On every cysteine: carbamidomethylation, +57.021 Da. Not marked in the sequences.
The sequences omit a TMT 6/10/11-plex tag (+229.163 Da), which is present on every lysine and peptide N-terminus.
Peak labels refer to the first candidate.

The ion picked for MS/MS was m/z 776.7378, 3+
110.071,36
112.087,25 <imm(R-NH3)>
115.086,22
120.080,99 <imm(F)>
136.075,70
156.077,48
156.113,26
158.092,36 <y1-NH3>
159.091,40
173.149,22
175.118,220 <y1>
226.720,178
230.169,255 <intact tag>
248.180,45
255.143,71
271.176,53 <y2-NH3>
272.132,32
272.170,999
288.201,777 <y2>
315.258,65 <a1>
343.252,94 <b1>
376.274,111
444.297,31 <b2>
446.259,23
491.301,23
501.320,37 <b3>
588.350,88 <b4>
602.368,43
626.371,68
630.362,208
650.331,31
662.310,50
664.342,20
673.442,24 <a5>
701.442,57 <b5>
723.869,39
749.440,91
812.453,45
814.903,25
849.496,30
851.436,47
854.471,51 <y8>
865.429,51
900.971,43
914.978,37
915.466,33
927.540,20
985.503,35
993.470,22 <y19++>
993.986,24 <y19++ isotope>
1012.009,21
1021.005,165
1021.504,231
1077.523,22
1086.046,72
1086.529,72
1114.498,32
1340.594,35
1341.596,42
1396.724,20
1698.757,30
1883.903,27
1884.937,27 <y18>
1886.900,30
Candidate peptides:
  LTGSIPESFGSFPGTVPDLR and a sodium ion in place of a proton (+21.982 Da), position not fixed by the fragments	low, 40%

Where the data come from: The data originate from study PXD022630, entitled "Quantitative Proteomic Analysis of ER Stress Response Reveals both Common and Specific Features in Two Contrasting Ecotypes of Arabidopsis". The sample comes from Arabidopsis thaliana. Sample conditions: material: whole seedlings. Protease used: trypsin. Note that the data were acquired on Q Exactive with HCD fragmentation.